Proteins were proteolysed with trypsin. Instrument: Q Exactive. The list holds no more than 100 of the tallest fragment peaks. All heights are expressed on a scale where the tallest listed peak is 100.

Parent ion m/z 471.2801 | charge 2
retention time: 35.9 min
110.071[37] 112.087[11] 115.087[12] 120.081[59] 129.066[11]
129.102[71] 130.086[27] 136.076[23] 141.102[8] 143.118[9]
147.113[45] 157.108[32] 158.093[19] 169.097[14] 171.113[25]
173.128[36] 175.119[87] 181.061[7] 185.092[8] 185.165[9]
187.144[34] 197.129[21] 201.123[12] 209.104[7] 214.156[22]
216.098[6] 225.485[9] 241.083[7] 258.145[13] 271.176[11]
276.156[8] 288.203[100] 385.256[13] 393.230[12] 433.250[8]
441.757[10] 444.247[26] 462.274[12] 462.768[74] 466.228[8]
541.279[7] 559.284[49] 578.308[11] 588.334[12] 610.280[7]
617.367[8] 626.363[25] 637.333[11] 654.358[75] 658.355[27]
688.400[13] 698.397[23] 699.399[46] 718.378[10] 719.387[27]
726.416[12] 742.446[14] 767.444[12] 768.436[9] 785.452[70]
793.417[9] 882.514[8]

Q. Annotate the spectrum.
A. 175.12 y1 +R, 288.20 y2 +L, 617.37 y5 +LSE, 688.40 y6 +A, 785.45 y7 +P, 393.23 y7(2+), 654.36 b6, 767.44 b7 +L, 157.11 y1-18, 158.09 y1-17, 271.18 y2-17, 637.33 b6-17, 626.36 a6, 462.27 p-18(2+), 462.77 p-17(2+), 112.09 immonium R-17

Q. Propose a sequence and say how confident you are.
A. RPALSELR [99%]

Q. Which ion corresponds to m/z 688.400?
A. Assignment for m/z 688.400: y6, i.e. the last 6 residues (ALSELR), charge 1+.

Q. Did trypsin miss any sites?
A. There are none.

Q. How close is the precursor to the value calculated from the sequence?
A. Calculated m/z: 471.2800; error: +0.2 ppm.